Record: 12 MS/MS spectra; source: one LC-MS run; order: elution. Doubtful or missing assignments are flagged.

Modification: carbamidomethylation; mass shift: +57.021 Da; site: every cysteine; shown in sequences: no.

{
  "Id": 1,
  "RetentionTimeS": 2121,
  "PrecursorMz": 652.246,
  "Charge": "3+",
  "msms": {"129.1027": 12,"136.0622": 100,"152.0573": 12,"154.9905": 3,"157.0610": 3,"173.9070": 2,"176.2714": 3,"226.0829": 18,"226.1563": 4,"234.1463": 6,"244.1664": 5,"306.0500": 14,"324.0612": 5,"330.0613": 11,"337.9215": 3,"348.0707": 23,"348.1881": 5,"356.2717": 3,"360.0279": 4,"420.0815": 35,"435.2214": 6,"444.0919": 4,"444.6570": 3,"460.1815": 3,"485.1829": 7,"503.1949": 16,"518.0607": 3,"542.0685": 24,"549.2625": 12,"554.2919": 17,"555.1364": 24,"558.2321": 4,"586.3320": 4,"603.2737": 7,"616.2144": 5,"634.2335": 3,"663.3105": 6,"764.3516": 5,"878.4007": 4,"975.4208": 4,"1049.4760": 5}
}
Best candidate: MSGGS[+79.9663]TMSSGGGNTNNSNSK
Probability correct: 25%
Also possible: MSGGSTMSS[+79.9663]GGGNTNNSNSK (25%); MSGGSTMS[+79.9663]SGGGNTNNSNSK (20%); MS[+79.9663]GGSTMSSGGGNTNNSNSK (15%)
From protein: LIM domain-binding protein 1 (LDB1, Q86U70)
Peak assignments (best match): 234.1463 [y(2)]; 348.1881 [y(3)]; 435.2214 [y(4)]; 549.2625 [y(5)]; 663.3105 [y(6)]; 764.3516 [y(7)]; 878.4007 [y(8)]; 1049.4760 [y(11)]; 129.1027 [y(1)-H2O]; 975.4208 [y(10)-NH3]; 503.1949 [b(6)-H3PO4]; 634.2335 [b(7)-H3PO4]

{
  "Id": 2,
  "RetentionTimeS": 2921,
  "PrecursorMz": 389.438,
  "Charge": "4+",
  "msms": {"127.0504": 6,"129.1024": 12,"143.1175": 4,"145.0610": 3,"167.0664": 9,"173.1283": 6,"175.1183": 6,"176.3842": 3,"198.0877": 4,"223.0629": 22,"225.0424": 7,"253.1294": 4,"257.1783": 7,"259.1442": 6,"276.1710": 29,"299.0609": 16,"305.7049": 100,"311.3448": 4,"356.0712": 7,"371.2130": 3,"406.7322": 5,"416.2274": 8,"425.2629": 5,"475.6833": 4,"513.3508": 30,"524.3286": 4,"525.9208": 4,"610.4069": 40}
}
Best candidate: KFS[+79.9663]AGGDSDPPLKR
Probability correct: 85%
PTMs: phosphorylation on S3; Backbone bonds with an ion: 5 of 13; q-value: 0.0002; From protein: Zinc finger CCCH domain-containing protein 11A (ZC3H11A, O75152)
Peak assignments: 175.1183 [y(1)]; 513.3508 [y(4)]; 257.1783 [y(4)++]; 610.4069 [y(5)]; 305.7049 [y(5)++]; 406.7322 [y(7)++]; 276.1710 [b(2)]; 259.1442 [b(2)-NH3]; 416.2274 [b(4)-H3PO4]

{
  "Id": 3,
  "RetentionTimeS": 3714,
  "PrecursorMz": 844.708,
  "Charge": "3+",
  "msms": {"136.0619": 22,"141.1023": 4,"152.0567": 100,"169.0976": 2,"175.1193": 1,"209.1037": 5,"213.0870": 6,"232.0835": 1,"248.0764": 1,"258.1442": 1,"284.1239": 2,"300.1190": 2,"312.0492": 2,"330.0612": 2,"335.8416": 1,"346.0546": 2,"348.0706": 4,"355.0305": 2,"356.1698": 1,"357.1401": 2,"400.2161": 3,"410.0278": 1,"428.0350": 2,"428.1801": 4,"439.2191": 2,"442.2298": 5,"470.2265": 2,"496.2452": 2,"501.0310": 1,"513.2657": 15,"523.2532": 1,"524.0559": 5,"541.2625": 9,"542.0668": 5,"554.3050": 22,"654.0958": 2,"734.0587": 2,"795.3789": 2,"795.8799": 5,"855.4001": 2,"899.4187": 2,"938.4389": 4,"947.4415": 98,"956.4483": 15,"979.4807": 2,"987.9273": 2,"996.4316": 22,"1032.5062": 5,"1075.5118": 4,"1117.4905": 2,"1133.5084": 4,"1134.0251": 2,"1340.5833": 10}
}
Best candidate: APDSGLPSGGGGRPGCAYPGS[+79.9663]PGPGAR
Probability correct: 90%
PTMs: phosphorylation on S21; Backbone bonds with an ion: 6 of 26; From protein: F-box only protein 46 (FBXO46, Q6PJ61)
Peak assignments: 175.1193 [y(1)]; 554.3050 [y(6)]; 996.4316 [y(21)++]; 169.0976 [b(2)]; 284.1239 [b(3)]; 428.1801 [b(5)]; 541.2625 [b(6)]; 855.4001 [y(19)-H3PO4++]; 947.4415 [y(21)-H3PO4++]; 987.9273 [y(21)-NH3++]; 1032.5062 [y(23)-H3PO4++]; 523.2532 [b(6)-H2O]; 141.1023 [a(2)]; 513.2657 [a(6)]; 213.0870 [int PD]; 258.1442 [int SGL]; 300.1190 [int PDS]; 357.1401 [int PDSG]; 470.2265 [int PDSGL]

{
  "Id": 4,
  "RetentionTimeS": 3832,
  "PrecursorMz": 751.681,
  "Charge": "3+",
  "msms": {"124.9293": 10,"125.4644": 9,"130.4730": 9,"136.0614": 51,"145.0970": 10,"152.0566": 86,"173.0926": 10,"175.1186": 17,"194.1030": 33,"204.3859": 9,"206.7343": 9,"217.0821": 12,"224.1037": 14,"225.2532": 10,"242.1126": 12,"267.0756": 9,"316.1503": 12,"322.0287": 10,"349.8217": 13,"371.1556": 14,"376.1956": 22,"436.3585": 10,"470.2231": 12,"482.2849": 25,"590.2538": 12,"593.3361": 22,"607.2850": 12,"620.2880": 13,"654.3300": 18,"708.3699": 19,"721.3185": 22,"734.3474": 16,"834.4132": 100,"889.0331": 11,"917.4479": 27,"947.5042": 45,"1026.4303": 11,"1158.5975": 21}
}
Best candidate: ATSEVPGSQAS[+79.9663]PNPVPGDGLHR
Probability correct: 80%
Also possible: ATSEVPGS[+79.9663]QASPNPVPGDGLHR (10%)
From protein: Target of EGR1 protein 1 (TOE1, Q96GM8)
Peak assignments (best match): 175.1186 [y(1)]; 482.2849 [y(4)]; 654.3300 [y(6)]; 376.1956 [y(7)++]; 947.5042 [y(9)]; 1158.5975 [y(11)]; 173.0926 [b(2)]; 834.4132 [y(17)-H3PO4++]; 242.1126 [b(3)-H2O]; 371.1556 [b(4)-H2O]; 470.2231 [b(5)-H2O]; 145.0970 [a(2)]; 217.0821 [int SE]; 316.1503 [int SEV]

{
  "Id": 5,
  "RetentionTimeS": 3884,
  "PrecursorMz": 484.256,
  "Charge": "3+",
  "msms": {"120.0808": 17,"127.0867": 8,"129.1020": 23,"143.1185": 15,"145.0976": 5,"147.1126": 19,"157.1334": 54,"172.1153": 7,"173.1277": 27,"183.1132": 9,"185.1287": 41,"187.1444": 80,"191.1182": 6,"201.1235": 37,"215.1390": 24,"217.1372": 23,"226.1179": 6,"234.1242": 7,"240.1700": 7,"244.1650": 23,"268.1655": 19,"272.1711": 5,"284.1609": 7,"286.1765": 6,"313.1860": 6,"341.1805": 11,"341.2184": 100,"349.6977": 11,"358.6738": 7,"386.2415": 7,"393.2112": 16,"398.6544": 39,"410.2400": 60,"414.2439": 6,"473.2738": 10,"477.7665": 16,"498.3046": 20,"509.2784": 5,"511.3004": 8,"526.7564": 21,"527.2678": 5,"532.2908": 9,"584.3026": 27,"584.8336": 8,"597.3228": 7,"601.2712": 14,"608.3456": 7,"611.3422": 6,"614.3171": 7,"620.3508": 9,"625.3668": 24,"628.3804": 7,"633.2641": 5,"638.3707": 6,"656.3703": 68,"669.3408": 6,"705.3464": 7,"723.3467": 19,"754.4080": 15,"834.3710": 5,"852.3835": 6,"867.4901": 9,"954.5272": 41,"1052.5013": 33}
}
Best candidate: IATISLESKS[+79.9663]PPK
Probability correct: 95%
PTMs: phosphorylation on S10; Backbone bonds with an ion: 9 of 12; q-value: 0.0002; From protein: Histone-lysine N-methyltransferase, H3 lysine-79 specific (DOT1L, Q8TEK3)
Peak assignments: 147.1126 [y(1)]; 244.1650 [y(2)]; 341.2184 [y(3)]; 723.3467 [y(6)]; 852.3835 [y(7)]; 1052.5013 [y(9)]; 526.7564 [y(9)++]; 669.3408 [y(12)++]; 185.1287 [b(2)]; 286.1765 [b(3)]; 129.1020 [y(1)-H2O]; 410.2400 [y(4)-H3PO4]; 625.3668 [y(6)-H3PO4]; 313.1860 [y(6)-H3PO4++]; 754.4080 [y(7)-H3PO4]; 834.3710 [y(7)-H2O]; 867.4901 [y(8)-H3PO4]; 954.5272 [y(9)-H3PO4]; 477.7665 [y(9)-H3PO4++]; 584.8336 [y(11)-H3PO4++]; 620.3508 [y(12)-H3PO4++]; 268.1655 [b(3)-H2O]; 157.1334 [a(2)]; 173.1277 [int IS-CO]; 183.1132 [int IS-H2O]; 187.1444 [int TI-CO]; 201.1235 [int IS]; 215.1390 [int TI]

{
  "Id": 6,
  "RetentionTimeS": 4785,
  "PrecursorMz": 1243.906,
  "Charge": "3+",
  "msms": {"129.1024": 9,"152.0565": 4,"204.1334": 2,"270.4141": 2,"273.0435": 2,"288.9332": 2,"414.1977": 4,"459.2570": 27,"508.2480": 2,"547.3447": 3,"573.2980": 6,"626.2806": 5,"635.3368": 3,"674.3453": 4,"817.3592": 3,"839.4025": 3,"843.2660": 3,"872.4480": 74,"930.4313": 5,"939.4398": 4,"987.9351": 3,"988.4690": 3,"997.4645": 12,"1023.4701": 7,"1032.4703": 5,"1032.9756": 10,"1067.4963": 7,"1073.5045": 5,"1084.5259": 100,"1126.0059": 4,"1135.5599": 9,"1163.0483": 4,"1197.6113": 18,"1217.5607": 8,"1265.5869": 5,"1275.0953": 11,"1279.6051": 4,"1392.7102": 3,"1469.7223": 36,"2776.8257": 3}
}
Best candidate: KYTLENKEEGSLS[+79.9663]DTEADAVSGQLPDPTTNPSAGK
Probability correct: 50%
Also possible: KYTLENKEEGSLSDT[+79.9663]EADAVSGQLPDPTTNPSAGK (35%)
From protein: Leucine-rich repeat-containing protein 47 (LRRC47, Q8N1G4)
Peak assignments (best match): 204.1334 [y(2)]; 459.2570 [y(5)]; 573.2980 [y(6)]; 674.3453 [y(7)]; 872.4480 [y(9)]; 1084.5259 [y(11)]; 1197.6113 [y(12)]; 1469.7223 [y(15)]; 635.3368 [b(5)]; 1135.5599 [b(9)]; 1279.6051 [b(11)]; 1392.7102 [b(12)]; 129.1024 [y(1)-H2O]; 1067.4963 [y(11)-NH3]; 839.4025 [b(15)-H3PO4++]; 939.4398 [b(17)-H3PO4++]; 1032.4703 [b(19)-H3PO4++]; 414.1977 [int PTTN]; 626.2806 [int PDPTTN]; 1032.9756 [b(19)-H3PO4++ M+1]

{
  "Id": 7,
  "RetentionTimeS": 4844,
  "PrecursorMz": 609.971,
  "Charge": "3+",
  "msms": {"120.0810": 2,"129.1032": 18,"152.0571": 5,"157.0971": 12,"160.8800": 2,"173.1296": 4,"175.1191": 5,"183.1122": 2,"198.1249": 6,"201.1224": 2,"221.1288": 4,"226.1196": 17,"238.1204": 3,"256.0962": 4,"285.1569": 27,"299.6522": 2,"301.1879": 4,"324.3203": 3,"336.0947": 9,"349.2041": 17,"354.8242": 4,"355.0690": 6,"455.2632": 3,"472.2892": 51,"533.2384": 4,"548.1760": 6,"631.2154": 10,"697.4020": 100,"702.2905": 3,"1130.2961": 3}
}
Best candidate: GVQVPAS[+79.9663]PDTVPQPSLR
Probability correct: 85%
Also possible: GVQVPASPDT[+79.9663]VPQPSLR (5%)
PTMs: phosphorylation on S7; Backbone bonds with an ion: 5 of 16; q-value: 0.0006; From protein: Protein Jade-3 (JADE3, Q92613)
Peak assignments (best match): 175.1191 [y(1)]; 472.2892 [y(4)]; 697.4020 [y(6)]; 349.2041 [y(6)++]; 157.0971 [b(2)]; 285.1569 [b(3)]; 455.2632 [y(4)-NH3]; 702.2905 [b(7)-NH3]; 129.1032 [a(2)]; 173.1296 [int TV-CO]; 183.1122 [int TV-H2O]; 198.1249 [int PQ-CO]; 201.1224 [int TV]; 226.1196 [int PQ]; 336.0947 [int PAS[+79.9663]]; 548.1760 [int PAS[+79.9663]PD]

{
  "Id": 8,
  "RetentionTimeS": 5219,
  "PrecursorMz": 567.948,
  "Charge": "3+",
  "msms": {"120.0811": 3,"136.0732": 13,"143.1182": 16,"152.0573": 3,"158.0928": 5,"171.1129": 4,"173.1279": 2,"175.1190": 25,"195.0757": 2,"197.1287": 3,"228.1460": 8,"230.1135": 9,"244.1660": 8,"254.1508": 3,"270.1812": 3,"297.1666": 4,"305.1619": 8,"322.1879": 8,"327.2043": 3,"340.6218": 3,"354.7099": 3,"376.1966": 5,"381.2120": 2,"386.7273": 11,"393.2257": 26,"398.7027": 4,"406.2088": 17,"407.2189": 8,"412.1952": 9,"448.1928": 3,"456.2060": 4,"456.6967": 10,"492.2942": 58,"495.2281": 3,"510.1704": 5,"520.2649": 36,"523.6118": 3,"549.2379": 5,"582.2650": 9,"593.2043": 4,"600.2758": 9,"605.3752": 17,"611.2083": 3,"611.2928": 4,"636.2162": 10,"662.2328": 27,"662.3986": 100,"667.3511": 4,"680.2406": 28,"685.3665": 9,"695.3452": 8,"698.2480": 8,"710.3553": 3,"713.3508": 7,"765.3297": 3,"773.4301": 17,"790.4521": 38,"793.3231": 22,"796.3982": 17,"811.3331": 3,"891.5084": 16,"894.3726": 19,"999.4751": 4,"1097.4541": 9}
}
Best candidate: RAS[+79.9663]DTSLTQGIVAFR
Probability correct: 99%
PTMs: phosphorylation on S3; Backbone bonds with an ion: 12 of 14; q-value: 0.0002; From protein: Serine/threonine-protein kinase SIK2 (SIK2, Q9H0K1)
Peak assignments: 175.1190 [y(1)]; 322.1879 [y(2)]; 393.2257 [y(3)]; 492.2942 [y(4)]; 605.3752 [y(5)]; 662.3986 [y(6)]; 790.4521 [y(7)]; 891.5084 [y(8)]; 228.1460 [b(2)]; 510.1704 [b(4)]; 611.2083 [b(5)]; 698.2480 [b(6)]; 811.3331 [b(7)]; 456.6967 [b(8)++]; 1097.4541 [b(10)]; 549.2379 [b(10)++]; 158.0928 [y(1)-NH3]; 305.1619 [y(2)-NH3]; 376.1966 [y(3)-NH3]; 773.4301 [y(7)-NH3]; 297.1666 [b(3)-H3PO4]; 412.1952 [b(4)-H3PO4]; 593.2043 [b(5)-H2O]; 600.2758 [b(6)-H3PO4]; 680.2406 [b(6)-H2O]; 340.6218 [b(6)-H2O++]; 713.3508 [b(7)-H3PO4]; 793.3231 [b(7)-H2O]; 894.3726 [b(8)-H2O]; 999.4751 [b(10)-H3PO4]; 143.1182 [int GI-CO]; 171.1129 [int GI]; 230.1135 [int TQ]; 270.1812 [int GIV]; 120.0811 [F immonium]

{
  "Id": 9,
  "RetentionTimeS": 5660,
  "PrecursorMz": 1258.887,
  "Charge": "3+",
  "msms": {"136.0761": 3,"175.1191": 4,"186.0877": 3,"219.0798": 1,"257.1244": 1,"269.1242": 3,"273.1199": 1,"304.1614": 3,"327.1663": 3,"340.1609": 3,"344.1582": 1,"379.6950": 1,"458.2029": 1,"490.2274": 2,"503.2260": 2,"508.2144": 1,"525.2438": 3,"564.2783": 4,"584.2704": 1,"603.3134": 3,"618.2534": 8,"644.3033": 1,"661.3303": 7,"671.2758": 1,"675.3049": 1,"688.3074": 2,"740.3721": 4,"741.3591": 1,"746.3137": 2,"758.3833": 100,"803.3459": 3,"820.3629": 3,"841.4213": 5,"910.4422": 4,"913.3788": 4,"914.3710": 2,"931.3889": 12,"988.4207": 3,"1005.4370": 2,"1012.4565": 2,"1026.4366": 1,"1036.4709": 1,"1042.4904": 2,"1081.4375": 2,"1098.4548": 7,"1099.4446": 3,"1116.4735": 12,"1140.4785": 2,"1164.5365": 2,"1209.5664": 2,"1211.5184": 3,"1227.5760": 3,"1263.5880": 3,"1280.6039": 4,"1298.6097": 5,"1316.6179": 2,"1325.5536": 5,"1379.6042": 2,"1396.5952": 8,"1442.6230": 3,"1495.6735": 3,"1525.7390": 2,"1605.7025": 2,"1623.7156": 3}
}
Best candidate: GQPGNAYDGAGQPSAAYLSMSQGAVANANST[+79.9663]PPPYER
Probability correct: 85%
Also possible: GQPGNAYDGAGQPSAAYLSMSQGAVANANS[+79.9663]TPPPYER (15%)
PTMs: phosphorylation on T31; Backbone bonds with an ion: 22 of 36; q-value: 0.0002; From protein: RNA-binding protein 14 (RBM14, Q96PK6)
Peak assignments (best match): 175.1191 [y(1)]; 304.1614 [y(2)]; 564.2783 [y(4)]; 661.3303 [y(5)]; 758.3833 [y(6)]; 379.6950 [y(6)++]; 1026.4366 [y(8)]; 1140.4785 [y(9)]; 1211.5184 [y(10)]; 1325.5536 [y(11)]; 1396.5952 [y(12)]; 1495.6735 [y(13)]; 1623.7156 [y(15)]; 186.0877 [b(2)]; 340.1609 [b(4)]; 525.2438 [b(6)]; 688.3074 [b(7)]; 803.3459 [b(8)]; 931.3889 [b(10)]; 988.4207 [b(11)]; 1116.4735 [b(12)]; 1442.6230 [b(16)]; 1605.7025 [b(17)]; 644.3033 [y(5)-NH3]; 740.3721 [y(6)-H2O]; 741.3591 [y(6)-NH3]; 841.4213 [y(7)-H3PO4]; 1042.4904 [y(9)-H3PO4]; 1227.5760 [y(11)-H3PO4]; 1298.6097 [y(12)-H3PO4]; 1525.7390 [y(15)-H3PO4]; 508.2144 [b(6)-NH3]; 671.2758 [b(7)-NH3]; 913.3788 [b(10)-H2O]; 914.3710 [b(10)-NH3]; 1098.4548 [b(12)-H2O]; 1099.4446 [b(12)-NH3]; 219.0798 [int SM]; 257.1244 [int AGQ]; 269.1242 [int PGN]; 273.1199 [int SQG]; 327.1663 [int PSAA]; 344.1582 [int SQGA]; 490.2274 [int PSAAY]; 503.2260 [int PGNAY]; 584.2704 [int PPPYE]; 603.3134 [int PSAAYL]; 618.2534 [int PGNAYD]; 136.0761 [Y immonium]

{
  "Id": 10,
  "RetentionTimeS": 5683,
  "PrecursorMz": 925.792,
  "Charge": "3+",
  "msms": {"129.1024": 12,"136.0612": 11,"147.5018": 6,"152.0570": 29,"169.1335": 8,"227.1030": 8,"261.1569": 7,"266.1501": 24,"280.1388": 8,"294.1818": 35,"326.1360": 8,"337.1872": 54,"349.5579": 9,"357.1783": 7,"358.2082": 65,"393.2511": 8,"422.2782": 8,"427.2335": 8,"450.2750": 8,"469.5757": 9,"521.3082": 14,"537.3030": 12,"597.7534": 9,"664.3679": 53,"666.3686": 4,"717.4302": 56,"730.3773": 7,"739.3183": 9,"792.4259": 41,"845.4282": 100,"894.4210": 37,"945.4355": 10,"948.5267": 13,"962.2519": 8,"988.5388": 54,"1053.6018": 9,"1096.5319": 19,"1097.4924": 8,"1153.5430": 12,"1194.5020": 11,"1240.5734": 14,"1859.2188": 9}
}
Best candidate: AAEPPVVQPVPPAALSGPSGEEGLS[+79.9663]PGGK
Probability correct: 90%
PTMs: phosphorylation on S25; Backbone bonds with an ion: 6 of 28; From protein: Lysine-specific demethylase 6B (KDM6B, O15054)
Peak assignments: 261.1569 [y(3)]; 358.2082 [y(4)]; 1194.5020 [y(12)]; 597.7534 [y(12)++]; 894.4210 [y(19)++]; 664.3679 [b(7)]; 792.4259 [b(8)]; 988.5388 [b(10)]; 129.1024 [y(1)-H2O]; 427.2335 [y(5)-H3PO4]; 1096.5319 [y(12)-H3PO4]; 1153.5430 [y(13)-H3PO4]; 1240.5734 [y(14)-H3PO4]; 845.4282 [y(19)-H3PO4++]; 227.1030 [int EP]; 266.1501 [int PPA]; 294.1818 [int PPV]; 337.1872 [int PPAA]; 393.2511 [int PPVV]; 521.3082 [int PPVVQ]; 537.3030 [int PPAALS]

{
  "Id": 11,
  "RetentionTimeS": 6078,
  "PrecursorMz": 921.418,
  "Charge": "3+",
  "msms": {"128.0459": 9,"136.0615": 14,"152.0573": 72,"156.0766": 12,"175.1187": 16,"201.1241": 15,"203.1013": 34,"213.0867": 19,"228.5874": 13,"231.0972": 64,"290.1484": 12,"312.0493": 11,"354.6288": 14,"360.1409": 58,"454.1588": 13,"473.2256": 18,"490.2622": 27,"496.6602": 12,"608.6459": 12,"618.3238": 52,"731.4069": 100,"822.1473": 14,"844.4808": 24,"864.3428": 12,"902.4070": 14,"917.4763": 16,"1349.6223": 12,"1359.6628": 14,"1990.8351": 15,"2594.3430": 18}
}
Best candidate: TEELIES[+79.9663]PKLESS[+79.9663]EGEIIQTVDR
Probability correct: 65%
Also possible: TEELIES[+79.9663]PKLES[+79.9663]SEGEIIQTVDR (20%)
From protein: Protein SCAF11 (SCAF11, Q99590)
Peak assignments (best match): 175.1187 [y(1)]; 290.1484 [y(2)]; 490.2622 [y(4)]; 618.3238 [y(5)]; 731.4069 [y(6)]; 844.4808 [y(7)]; 231.0972 [b(2)]; 360.1409 [b(3)]; 473.2256 [b(4)]; 1349.6223 [b(11)]; 213.0867 [b(2)-H2O]; 864.3428 [b(7)-H2O]; 203.1013 [a(2)]; 201.1241 [int TV]

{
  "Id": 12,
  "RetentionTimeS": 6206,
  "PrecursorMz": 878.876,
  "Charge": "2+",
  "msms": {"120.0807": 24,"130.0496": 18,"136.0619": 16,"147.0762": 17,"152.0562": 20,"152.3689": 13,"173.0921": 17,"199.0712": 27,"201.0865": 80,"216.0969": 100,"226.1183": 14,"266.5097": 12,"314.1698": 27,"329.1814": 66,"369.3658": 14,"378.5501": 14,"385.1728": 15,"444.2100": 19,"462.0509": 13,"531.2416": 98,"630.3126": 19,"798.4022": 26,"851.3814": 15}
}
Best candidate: EALFDGGGGGPAVSDLS[+79.9663]Q
Probability correct: 98%
PTMs: phosphorylation on S17; Backbone bonds with an ion: 3 of 17; From protein: Protein cramped-like (CRAMP1, Q96RY5)
Peak assignments: 147.0762 [y(1)]; 201.0865 [b(2)]; 314.1698 [b(3)]; 130.0496 [y(1)-NH3]; 216.0969 [y(2)-H3PO4]; 329.1814 [y(3)-H3PO4]; 444.2100 [y(4)-H3PO4]; 531.2416 [y(5)-H3PO4]; 630.3126 [y(6)-H3PO4]; 798.4022 [y(8)-H3PO4]; 173.0921 [a(2)]; 226.1183 [int GPA]; 120.0807 [F immonium]

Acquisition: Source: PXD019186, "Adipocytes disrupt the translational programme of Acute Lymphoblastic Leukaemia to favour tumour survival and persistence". The sample originates from Homo sapiens. The study asks how bone marrow adipocytes change the signalling of acute lymphoblastic leukaemia cells. Nalm-6 cells were co-cultured with 3T3-L1 adipocytes or pre-adipocytes for 24 or 72 h, then profiled by label-free phosphoproteomics. There were two biological replicates per condition, each injected twice. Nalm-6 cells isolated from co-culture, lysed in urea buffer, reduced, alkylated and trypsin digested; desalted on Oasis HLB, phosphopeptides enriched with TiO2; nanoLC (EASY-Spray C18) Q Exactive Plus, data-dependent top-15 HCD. Recorded for this sample: strain: Nalm-6; material: leukaemia cells isolated from co-culture; health: acute lymphoblastic leukaemia; medium: RPMI 1640 with 10% FBS; extract: phosphopeptides (TiO2 enrichment). The protease used was trypsin.